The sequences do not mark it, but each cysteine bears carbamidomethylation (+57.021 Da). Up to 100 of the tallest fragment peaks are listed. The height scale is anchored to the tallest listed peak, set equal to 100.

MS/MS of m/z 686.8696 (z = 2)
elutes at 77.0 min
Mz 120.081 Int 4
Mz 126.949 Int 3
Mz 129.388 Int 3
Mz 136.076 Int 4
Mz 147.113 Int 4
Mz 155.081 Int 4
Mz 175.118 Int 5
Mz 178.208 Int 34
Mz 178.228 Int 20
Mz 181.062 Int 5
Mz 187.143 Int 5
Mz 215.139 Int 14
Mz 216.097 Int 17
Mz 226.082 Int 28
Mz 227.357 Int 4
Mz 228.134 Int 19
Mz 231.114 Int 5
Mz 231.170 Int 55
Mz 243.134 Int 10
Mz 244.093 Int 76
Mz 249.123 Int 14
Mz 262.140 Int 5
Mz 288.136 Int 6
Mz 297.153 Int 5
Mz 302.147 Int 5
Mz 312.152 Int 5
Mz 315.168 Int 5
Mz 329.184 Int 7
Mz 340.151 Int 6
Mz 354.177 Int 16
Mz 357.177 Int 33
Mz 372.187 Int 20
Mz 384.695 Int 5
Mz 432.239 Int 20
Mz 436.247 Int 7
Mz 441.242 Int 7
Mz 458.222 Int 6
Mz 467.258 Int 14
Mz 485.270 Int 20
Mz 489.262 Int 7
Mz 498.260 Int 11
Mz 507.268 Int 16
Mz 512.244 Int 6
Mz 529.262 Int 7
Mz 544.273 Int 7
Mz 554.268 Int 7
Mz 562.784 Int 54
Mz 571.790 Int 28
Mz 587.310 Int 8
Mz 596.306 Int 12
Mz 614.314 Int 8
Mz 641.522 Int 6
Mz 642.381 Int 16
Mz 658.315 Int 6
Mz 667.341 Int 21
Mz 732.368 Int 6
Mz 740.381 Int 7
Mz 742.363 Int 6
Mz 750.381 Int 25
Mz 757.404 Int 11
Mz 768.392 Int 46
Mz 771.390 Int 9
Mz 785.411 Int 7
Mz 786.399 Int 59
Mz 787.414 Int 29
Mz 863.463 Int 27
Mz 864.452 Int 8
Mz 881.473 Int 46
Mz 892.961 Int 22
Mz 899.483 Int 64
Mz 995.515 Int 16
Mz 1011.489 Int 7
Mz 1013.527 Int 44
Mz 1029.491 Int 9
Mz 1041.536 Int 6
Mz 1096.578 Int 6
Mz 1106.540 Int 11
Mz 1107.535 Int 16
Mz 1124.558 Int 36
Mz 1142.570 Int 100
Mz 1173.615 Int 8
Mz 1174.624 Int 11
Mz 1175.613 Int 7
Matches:
- EK[GG]LEATINELV [firm, 99%]
Formula: C59H101N15O22
Precursor error: +0.1 ppm
Explained intensity: 65%
Measured neutral mass: 1371.725 Da
Residues whose order the peaks leave open: E1-K2, A5-T6, L10-V11
Annotation: 187.143 is int. TI-CO, 215.139 is int. TI, 216.097 is int. NE-CO, 226.082 is int. NE-H2O, 228.134 is int. IN, 231.170 is y2, 243.134 is int. LE, 244.093 is int. NE, 329.184 is int. TIN, 354.177 is b2-H2O, 357.177 is int. INE, 372.187 is b2, 384.695 is b6-H2O²⁺, 441.242 is b7-H2O²⁺, 458.222 is int. TINE, 467.258 is b3-H2O, 485.270 is b3, 498.260 is b8-H2O²⁺, 507.268 is b8²⁺, 562.784 is b9-H2O²⁺, 571.790 is b9²⁺, 596.306 is b4-H2O, 614.314 is b4, 667.341 is b5-H2O, 768.392 is b6-H2O, 786.399 is b6, 881.473 is b7-H2O, 899.483 is b7, 995.515 is b8-H2O, 1013.527 is b8, 1124.558 is b9-H2O, 1142.570 is b9

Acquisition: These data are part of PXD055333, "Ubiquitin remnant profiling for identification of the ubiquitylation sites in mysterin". The specimen is from Homo sapiens. Sample details: strain: HEK293T; material: cells; genotype: mysterin ATPase mutant (K2426A/K2775A) overexpression; extract: K-ε-GG ubiquitin remnant peptide enrichment. Enzyme used for proteolysis: trypsin. Spectra were acquired by HCD fragmentation; the instrument was Orbitrap Fusion Lumos.